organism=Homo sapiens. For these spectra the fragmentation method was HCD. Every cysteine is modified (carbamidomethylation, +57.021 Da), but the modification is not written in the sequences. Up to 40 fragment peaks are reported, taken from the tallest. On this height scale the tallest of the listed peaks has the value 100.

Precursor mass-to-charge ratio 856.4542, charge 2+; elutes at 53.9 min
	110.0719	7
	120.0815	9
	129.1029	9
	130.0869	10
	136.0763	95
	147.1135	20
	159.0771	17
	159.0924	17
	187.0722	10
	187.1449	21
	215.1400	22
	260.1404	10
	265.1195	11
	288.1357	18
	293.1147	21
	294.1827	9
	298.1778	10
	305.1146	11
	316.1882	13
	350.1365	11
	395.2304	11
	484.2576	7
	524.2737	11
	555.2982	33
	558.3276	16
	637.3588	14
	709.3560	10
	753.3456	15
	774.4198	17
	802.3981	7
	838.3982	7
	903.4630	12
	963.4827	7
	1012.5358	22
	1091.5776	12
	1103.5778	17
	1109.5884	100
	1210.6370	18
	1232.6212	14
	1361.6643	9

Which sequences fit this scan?
TLTWTPPLEDGGSPIK, probability 0.99

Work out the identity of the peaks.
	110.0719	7 unknown
	120.0815	9 unknown
	129.1029	9 y1-18
	130.0869	10 y1-17
	136.0763	95 unknown
	147.1135	20 y1
	159.0771	17 unknown
	159.0924	17 W immonium
	187.0722	10 unknown
	187.1449	21 a2
	215.1400	22 b2
	260.1404	10 TW-28 internal
	265.1195	11 unknown
	288.1357	18 TW internal
	293.1147	21 unknown
	294.1827	9 unknown
	298.1778	10 b3-18
	305.1146	11 unknown
	316.1882	13 b3
	350.1365	11 unknown
	395.2304	11 unknown
	484.2576	7 b4-18
	524.2737	11 unknown
	555.2982	33 y11^2
	558.3276	16 y6
	637.3588	14 unknown
	709.3560	10 unknown
	753.3456	15 unknown
	774.4198	17 unknown
	802.3981	7 y8
	838.3982	7 unknown
	903.4630	12 unknown
	963.4827	7 unknown
	1012.5358	22 y10
	1091.5776	12 y11-18
	1103.5778	17 unknown
	1109.5884	100 y11
	1210.6370	18 y12
	1232.6212	14 unknown
	1361.6643	9 unknown

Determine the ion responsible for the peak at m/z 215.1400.
The peak at m/z 215.1400 is assigned to b2, which represents the first 2 residues (TL), charge 1+.